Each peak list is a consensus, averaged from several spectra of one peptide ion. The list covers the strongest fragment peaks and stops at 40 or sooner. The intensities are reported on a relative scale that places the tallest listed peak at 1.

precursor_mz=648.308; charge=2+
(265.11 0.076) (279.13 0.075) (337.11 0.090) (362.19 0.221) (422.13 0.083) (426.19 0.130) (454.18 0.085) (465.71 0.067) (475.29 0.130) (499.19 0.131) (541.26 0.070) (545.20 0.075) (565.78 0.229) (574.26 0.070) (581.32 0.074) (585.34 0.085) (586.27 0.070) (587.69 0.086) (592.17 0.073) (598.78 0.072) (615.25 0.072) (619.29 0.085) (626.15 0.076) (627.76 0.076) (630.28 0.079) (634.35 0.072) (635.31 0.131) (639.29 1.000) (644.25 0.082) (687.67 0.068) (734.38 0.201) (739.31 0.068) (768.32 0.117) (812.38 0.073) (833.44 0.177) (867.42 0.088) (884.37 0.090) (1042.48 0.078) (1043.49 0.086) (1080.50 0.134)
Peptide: QSSC(cam)VVC(cam)LTNK (99%)
Molecular formula: C51H90N16O19S2
Residues the ladder does not order: Q1-S2, S3-C4, T9-K11
Peak annotations: 362.19 = y3; 475.29 = y4; 635.31 = y5; 734.38 = y6; 833.44 = y7; 1080.50 = y9; 545.20 = b5-NH3; 644.25 = b6-NH3; 639.29 = parent-H2O++

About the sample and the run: The sample originates from Zea mays. Fragmentation used: CID.